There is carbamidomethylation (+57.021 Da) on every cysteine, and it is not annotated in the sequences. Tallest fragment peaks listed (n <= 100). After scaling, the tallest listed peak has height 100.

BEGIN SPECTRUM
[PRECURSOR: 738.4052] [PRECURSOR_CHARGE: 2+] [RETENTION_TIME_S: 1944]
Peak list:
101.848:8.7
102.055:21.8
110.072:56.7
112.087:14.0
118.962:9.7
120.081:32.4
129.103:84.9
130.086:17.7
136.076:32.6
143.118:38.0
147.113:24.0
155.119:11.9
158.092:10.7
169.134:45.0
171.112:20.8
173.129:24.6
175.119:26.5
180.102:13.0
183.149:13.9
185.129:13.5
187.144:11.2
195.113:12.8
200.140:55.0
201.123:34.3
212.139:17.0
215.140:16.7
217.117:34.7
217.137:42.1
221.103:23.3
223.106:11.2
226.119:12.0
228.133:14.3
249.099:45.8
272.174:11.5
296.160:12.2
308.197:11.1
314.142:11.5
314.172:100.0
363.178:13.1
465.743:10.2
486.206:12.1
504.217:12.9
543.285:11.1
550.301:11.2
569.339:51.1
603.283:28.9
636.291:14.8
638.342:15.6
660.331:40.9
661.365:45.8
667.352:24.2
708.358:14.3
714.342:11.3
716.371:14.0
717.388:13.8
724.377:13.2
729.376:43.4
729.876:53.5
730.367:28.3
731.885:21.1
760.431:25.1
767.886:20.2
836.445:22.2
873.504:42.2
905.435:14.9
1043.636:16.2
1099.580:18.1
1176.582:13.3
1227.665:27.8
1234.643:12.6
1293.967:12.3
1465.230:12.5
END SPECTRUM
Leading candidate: (pyro)-QHPSAVLVGATTVGR
Reliability: very high, 99%
PTMs: cyclisation to pyroglutamate on the N-terminus; Theoretical neutral mass: 1474.7892 Da; Error: +4.5 ppm; Explained intensity: 25%; Backbone bonds with an ion: 7 of 14; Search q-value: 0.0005; Source protein: Electron transfer flavoprotein FAD-binding domain protein (etfA, B0MCR0); Protein positions: 157-171; Order not shown by the fragments: Q1-H2, P3-S4, G9-G14
Annotated peaks:
| m/z | ion |
|---|---|
| 175.119 | y(1) |
| 661.365 | y(7) |
| 760.431 | y(8) |
| 873.504 | y(9) |
| 1043.636 | y(11) |
| 249.099 | b(2) |
| 504.217 | b(5) |
| 603.283 | b(6) |
| 716.371 | b(7) |
| 158.092 | y(1)-NH3 |
| 486.206 | b(5)-H2O |
| 221.103 | a(2) |
| 729.876 | parent-NH3^2 |
| 228.133 | int VGA |
| 110.072 | H immonium |
| 112.087 | R-NH3 immonium |

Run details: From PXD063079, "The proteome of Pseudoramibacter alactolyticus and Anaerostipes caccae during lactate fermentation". Species in the dataset: Anaerostipes caccae and Pseudoramibacter alactolyticus. Experimental condition: material: cells; time: mid-exponential phase. Protein cleavage by trypsin. Acquired on Q Exactive with HCD.